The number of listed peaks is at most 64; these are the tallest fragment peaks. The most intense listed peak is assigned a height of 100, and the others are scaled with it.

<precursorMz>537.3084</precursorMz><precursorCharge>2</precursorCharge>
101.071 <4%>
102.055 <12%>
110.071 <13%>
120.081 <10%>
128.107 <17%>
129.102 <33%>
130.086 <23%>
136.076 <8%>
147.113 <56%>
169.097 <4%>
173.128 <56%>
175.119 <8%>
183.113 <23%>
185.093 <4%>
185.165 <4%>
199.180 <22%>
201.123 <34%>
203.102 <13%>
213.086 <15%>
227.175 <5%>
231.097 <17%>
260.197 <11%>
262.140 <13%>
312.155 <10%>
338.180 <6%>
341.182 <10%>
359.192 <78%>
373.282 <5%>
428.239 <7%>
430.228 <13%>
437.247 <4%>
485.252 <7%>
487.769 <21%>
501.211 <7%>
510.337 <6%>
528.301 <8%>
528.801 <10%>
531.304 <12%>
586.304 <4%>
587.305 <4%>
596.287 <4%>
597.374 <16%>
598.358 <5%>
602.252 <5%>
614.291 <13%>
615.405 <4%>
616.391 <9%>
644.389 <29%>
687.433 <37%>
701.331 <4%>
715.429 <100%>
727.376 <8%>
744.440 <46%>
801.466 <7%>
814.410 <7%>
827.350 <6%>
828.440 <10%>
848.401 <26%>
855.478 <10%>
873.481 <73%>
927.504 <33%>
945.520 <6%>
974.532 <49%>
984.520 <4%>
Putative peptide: VTEFSHIIK 0.90
PTMs: none | Calculated mass: 1072.5917 Da | Mass error: +9.8 ppm | Bonds covered: 8 of 8 | Stretches of unproven order: none
Explained peaks:
873.48	y7
147.11	y1
173.13	a2
974.53	y8
744.44	y6
201.12	b2
129.10	y1-H2O
927.50	b8
130.09	y1-NH3
183.11	b2-H2O
199.18	internal-II-CO
487.77	y8++
231.10	internal-TE
597.37	y5
213.09	internal-TE-H2O
110.07	immonium H
203.10	internal-TE-CO
102.06	immonium E
260.20	y2
120.08	immonium F
855.48	y7-H2O
312.16	b3-H2O
528.80	parent-H2O++ isotope
528.30	parent-H2O++
428.24	y7-H2O++
501.21	internal-EFSH
814.41	b7
485.25	internal-FSHI
510.34	y4
338.18	internal-SHI
373.28	y3
227.18	internal-II
701.33	b6
437.25	y7++

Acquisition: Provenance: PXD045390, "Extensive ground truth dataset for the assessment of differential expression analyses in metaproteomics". The peptides result from digestion with trypsin. Spectra were recorded on Orbitrap Exploris 480 using HCD fragmentation.